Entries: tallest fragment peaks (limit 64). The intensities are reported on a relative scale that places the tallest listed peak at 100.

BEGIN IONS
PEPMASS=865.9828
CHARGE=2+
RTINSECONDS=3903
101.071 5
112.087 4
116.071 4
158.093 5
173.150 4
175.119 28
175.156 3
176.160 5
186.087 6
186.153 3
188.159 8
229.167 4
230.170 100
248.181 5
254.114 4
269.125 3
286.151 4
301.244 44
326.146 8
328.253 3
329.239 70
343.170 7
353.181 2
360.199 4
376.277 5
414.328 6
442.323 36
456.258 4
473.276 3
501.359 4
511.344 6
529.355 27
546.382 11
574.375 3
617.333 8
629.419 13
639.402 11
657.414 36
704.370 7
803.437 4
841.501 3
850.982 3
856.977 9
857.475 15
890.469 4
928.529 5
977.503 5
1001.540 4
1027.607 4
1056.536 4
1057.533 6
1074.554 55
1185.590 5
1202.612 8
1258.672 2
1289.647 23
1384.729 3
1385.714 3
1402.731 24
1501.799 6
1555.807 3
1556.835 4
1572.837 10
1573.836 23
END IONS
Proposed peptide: (+229.16)-VITNPQ(+0.98)GHYDK(+229.16) - very likely, 85%
Modifications: a TMT 6/10/11-plex tag on the N-terminus, deamidation on Q6 and a TMT 6/10/11-plex tag on K11
Share of listed intensity explained: 62%
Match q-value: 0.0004
Marked peaks:
- tag ion, 230.170
- a1, 301.244
- b1, 329.239
- y1, 376.277
- a2, 414.328
- b2, 442.323
- a4, 629.419
- b4-H2O, 639.402
- b4, 657.414
- precursor-H2O++, 856.977
- precursor-NH3++, 857.475
- y6, 977.503
- y7-H2O, 1056.536
- y7-NH3, 1057.533
- y7, 1074.554
- y9, 1289.647
- y10-H2O, 1384.729
- y10-NH3, 1385.714
- y10, 1402.731

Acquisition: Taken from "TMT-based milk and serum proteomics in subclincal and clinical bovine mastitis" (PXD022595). Species sampled: Bos taurus. Sample details: material: serum. Protein digestion was performed with trypsin. MS instrument: Q Exactive.